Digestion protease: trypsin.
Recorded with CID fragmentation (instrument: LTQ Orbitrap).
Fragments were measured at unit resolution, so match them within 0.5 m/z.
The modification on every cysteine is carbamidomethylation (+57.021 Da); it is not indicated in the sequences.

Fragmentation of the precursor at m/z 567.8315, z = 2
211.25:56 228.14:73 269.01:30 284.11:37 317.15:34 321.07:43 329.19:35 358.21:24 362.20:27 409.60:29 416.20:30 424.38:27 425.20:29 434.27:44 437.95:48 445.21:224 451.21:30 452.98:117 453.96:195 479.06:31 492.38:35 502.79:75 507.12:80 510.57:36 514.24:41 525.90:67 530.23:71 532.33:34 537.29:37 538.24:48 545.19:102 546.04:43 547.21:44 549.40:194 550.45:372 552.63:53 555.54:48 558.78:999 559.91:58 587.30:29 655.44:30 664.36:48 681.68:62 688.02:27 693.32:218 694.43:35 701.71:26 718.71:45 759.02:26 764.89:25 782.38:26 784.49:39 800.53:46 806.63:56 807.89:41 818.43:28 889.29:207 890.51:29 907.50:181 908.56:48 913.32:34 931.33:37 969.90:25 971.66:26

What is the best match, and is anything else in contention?
LNTLYNVIGK
ID confidence: very high

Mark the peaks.
558.78 parent-H2O 2+ | 445.21 y8-H2O 2+ | 693.32 y6 | 907.50 y8 | 228.14 b2 | 530.23 y5 | 908.56 y8 13C | 694.43 y6 13C | 329.19 b3 | 317.15 y3 | 416.20 y4 | 425.20 b4-NH3 | 587.30 b5-H2O | 818.43 b7

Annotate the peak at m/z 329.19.
The peak at m/z 329.19 comes from b3, that is, the first 3 residues (LNT), charge 1+.